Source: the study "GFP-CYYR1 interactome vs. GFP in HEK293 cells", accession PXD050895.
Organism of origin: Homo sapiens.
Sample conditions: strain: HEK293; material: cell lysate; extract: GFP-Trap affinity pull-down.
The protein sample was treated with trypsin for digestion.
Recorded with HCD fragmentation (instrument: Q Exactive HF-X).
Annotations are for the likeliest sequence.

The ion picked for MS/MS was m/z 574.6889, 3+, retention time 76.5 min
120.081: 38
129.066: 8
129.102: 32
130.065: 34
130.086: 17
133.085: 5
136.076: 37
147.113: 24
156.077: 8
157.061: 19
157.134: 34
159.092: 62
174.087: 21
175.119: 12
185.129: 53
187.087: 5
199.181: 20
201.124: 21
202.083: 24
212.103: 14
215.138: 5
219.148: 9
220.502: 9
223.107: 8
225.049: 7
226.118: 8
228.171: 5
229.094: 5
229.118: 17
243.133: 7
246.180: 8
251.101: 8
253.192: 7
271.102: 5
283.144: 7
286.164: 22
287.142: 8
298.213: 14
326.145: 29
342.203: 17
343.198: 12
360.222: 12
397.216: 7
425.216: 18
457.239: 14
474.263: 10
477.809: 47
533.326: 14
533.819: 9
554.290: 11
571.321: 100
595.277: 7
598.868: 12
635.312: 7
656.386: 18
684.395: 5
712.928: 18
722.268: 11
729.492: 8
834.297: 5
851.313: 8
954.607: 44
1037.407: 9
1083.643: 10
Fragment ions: 185.129 (b2), 477.809 (y8 2+), 954.607 (y8), 157.134 (a2), 712.928 (y12 2+), 656.386 (y11 2+), 342.203 (int ILD), 298.213 (b3), 533.326 (y9-H2O 2+), 343.198 (int QTL), 175.119 (y1), 598.868 (y10 2+), 1083.643 (y9), 533.819 (y9-NH3 2+), 729.492 (y6)
Likeliest peptide: IAILDIEPQTLKIVR
Confidence: confident, 99%
Modifications: none | Elemental formula: C79H140N20O22 | Calculated mass: 1721.0451 Da | Mass error: -0.1 ppm | Share of listed intensity explained: 29% | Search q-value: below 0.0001 | From protein: 55 kDa erythrocyte membrane protein (MPP1, Q00013) | Residues: 375-389 | Neutral mass: 1721.045 Da | Stretches of unproven order: I1-A2, P8-Q9, T10-V14